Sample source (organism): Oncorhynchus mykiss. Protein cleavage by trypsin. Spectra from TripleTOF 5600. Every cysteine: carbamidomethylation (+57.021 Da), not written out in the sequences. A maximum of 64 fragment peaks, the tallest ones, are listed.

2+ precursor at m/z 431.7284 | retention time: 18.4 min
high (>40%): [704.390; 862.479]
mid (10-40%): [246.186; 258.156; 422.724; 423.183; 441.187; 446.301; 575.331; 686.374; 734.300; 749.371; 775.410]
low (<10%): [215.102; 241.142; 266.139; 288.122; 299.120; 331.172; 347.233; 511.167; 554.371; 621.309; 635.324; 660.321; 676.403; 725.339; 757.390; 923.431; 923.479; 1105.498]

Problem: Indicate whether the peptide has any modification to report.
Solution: Nope.

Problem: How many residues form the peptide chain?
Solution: Number of residues: 8.

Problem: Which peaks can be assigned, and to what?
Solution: y2 246.19, b3 288.12, y3 347.23, prec-18^2 422.72, y4 446.30, y6-18 686.37, y6 704.39

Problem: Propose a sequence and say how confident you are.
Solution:
1. SAEEVTVK 99%

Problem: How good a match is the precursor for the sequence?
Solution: Referenced to the computed m/z of 431.7295, the error is -2.4 ppm.